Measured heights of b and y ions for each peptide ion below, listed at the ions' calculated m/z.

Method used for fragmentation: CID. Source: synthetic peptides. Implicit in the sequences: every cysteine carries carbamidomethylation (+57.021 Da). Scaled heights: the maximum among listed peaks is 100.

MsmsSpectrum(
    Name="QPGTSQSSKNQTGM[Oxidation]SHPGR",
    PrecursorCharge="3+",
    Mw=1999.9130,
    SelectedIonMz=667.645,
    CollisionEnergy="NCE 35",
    ions=[(329.193, 100.0, "y3"), (379.174, 5.8, "y7++"), (429.698, 22.2, "y8++"), (466.252, 27.0, "y4"), (471.220, 8.5, "b5"), (493.727, 28.3, "y9++"), (550.749, 16.5, "y10++"), (572.273, 4.6, "b11++"), (599.278, 2.9, "b6"), (614.796, 20.1, "y11++"), (658.312, 81.0, "y12++"), (686.310, 7.8, "b7"), (700.320, 18.0, "y6"), (757.341, 82.3, "y7"), (765.858, 64.2, "y14++"), (773.342, 7.9, "b8"), (836.871, 11.1, "b16++"), (858.389, 18.4, "y8"), (859.897, 15.1, "y16++"), (986.447, 4.6, "y9"), (1100.490, 15.2, "y10")]
)

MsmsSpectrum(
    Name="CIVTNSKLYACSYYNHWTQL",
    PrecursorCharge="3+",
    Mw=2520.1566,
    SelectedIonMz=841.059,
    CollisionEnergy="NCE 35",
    ions=[(260.160, 8.2, "y2"), (274.122, 12.4, "b2"), (361.208, 6.1, "y3"), (373.190, 15.1, "b3"), (402.208, 1.3, "b7++"), (474.238, 4.1, "b4"), (481.230, 4.1, "y7++"), (540.281, 13.5, "b9++"), (547.287, 6.9, "y4"), (562.762, 9.7, "y8++"), (575.800, 5.5, "b10++"), (588.281, 6.6, "b5"), (606.278, 13.6, "y9++"), (655.815, 22.2, "b11++"), (675.313, 22.4, "b6"), (684.346, 22.1, "y5"), (686.293, 13.3, "y10++"), (699.331, 19.8, "b12++"), (721.812, 28.2, "y11++"), (780.863, 48.0, "b13++"), (798.389, 100.0, "y6"), (803.343, 46.5, "y12++"), (803.408, 46.5, "b7"), (916.492, 9.2, "b8"), (919.416, 14.6, "b15++"), (923.933, 10.3, "y14++"), (961.453, 27.4, "y7"), (987.945, 25.6, "b16++"), (1024.470, 20.1, "y16++"), (1074.994, 15.0, "y17++"), (1079.555, 12.1, "b9"), (1080.985, 30.6, "b17++"), (1150.593, 15.3, "b10"), (1181.070, 9.1, "y19++"), (1195.538, 41.3, "b19++"), (1310.623, 8.4, "b11"), (1371.579, 7.4, "y10"), (1397.655, 7.7, "b12"), (1560.719, 0.4, "b13"), (1605.679, 0.5, "y12")]
)

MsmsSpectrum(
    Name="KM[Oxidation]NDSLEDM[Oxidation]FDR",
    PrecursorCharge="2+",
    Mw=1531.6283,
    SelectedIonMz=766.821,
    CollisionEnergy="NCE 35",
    ions=[(276.138, 1.4, "b2"), (290.146, 1.4, "y2"), (353.165, 0.1, "b6++"), (390.181, 0.7, "b3"), (414.663, 0.1, "y6++"), (417.687, 0.1, "b7++"), (437.214, 4.8, "y3"), (475.200, 0.1, "b8++"), (505.208, 17.8, "b4"), (514.721, 0.5, "y8++"), (548.718, 0.6, "b9++"), (572.235, 0.3, "y9++"), (584.250, 29.2, "y4"), (592.240, 1.7, "b5"), (629.256, 0.2, "y10++"), (699.277, 17.8, "y5"), (702.774, 100.0, "y11++"), (705.324, 3.0, "b6"), (828.319, 11.5, "y6"), (834.366, 6.1, "b7"), (941.403, 6.6, "y7"), (949.393, 25.6, "b8"), (1028.435, 40.4, "y8"), (1096.429, 0.7, "b9"), (1143.462, 5.3, "y9"), (1243.497, 0.5, "b10"), (1257.505, 10.4, "y10"), (1358.524, 11.8, "b11"), (1404.541, 12.5, "y11")]
)